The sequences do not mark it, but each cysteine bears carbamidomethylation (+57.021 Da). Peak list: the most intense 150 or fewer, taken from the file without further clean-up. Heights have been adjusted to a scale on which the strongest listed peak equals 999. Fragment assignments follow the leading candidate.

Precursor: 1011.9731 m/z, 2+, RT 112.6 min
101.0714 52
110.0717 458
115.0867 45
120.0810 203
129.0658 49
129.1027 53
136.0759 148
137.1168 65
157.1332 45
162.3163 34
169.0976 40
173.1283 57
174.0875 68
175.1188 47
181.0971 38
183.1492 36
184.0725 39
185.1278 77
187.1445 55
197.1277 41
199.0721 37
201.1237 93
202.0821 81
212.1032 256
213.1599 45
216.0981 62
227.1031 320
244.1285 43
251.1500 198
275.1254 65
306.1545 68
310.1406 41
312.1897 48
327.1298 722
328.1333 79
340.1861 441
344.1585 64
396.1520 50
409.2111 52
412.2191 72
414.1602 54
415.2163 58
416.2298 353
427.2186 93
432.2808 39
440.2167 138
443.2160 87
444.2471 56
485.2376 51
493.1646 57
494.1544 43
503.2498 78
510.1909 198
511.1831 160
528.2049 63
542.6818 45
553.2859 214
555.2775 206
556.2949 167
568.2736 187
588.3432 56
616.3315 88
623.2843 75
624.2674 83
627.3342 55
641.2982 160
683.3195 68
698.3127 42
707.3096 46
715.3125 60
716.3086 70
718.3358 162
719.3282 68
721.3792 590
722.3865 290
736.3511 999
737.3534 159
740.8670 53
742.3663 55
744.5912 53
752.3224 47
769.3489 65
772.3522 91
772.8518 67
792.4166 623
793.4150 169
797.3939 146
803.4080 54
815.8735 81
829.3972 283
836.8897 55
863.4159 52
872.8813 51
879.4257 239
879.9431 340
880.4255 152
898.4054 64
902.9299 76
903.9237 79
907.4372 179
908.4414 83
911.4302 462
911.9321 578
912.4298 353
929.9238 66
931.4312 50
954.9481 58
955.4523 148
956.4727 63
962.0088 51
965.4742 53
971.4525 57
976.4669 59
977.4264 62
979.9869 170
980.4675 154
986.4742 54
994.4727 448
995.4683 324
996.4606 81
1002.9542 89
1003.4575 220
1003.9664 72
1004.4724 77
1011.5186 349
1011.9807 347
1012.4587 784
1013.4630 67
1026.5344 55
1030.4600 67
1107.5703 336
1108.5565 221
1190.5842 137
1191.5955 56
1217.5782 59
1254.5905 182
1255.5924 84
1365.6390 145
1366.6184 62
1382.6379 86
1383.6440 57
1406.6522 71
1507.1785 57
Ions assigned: 101.07 (immonium Q) | 110.07 (immonium H) | 120.08 (immonium F) | 174.09 (a2) | 184.07 (b2-H2O) | 202.08 (b2) | 306.15 (internal-PAH) | 327.13 (internal-PND) | 328.13 (internal-PND isotope) | 396.15 (b4-NH3) | 414.16 (internal-SPND) | 416.23 (y3) | 440.22 (internal-PNDL) | 443.22 (internal-PAHH) | 510.19 (b5-H2O) | 511.18 (b5-NH3) | 528.20 (b5) | 553.29 (y4) | 556.29 (internal-PAHHL) | 568.27 (internal-PNDLQ) | 623.28 (b6-H2O) | 624.27 (b6-NH3) | 641.30 (b6) | 683.32 (y12-NH3++) | 715.31 (internal-PNDLQM[Oxidation]) | 721.38 (y6) | 722.39 (y6 isotope) | 752.32 (b7-NH3) | 769.35 (b7) | 792.42 (y7) | 793.42 (y7 isotope) | 872.88 (b16++) | 902.93 (y16-NH3++) | 907.44 (y8) | 908.44 (y8 isotope) | 911.43 (y16++) | 911.93 (y16++ isotope) | 912.43 (y16++ 2nd isotope) | 954.95 (y17++) | 965.47 (b9-CH4SO) | 976.47 (y9-H2O) | 994.47 (y9) | 995.47 (y9 isotope) | 1002.95 (precursor-H2O++) | 1003.46 (precursor-NH3++) | 1003.97 (precursor-NH3++ isotope) | 1004.47 (precursor-NH3++ 2nd isotope) | 1107.57 (y10) | 1254.59 (y11) | 1255.59 (y11 isotope) | 1365.64 (y12-NH3) | 1382.64 (y12) | 1383.64 (y12 isotope) | 1406.65 (b14-CH4SO)
Assignment: NSPNDLQM[Oxidation]LSDAPAHHLF
Reliability: almost certain
Modified residues: oxidation on M8
Molecular formula: C87H131N25O29S
Mass error: +2.5 ppm
Backbone bonds with an ion: 13 of 17
Protein: RNA cytidine acetyltransferase (NAT10, Q9H0A0)
Protein positions: 540-557
Organism: Homo sapiens

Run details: The specimen is from Homo sapiens. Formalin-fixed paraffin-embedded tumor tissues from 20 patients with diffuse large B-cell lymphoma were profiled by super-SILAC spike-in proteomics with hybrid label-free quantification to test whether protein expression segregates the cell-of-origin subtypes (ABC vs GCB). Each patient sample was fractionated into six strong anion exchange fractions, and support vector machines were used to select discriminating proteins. Sample conditions: material: formalin-fixed paraffin-embedded tumor tissue; clinical group: diffuse large B-cell lymphoma; mixed: patient tumor and super-SILAC cell line standard; extract: tryptic peptides, strong anion exchange fractionation. MS2 fragmentation method: HCD.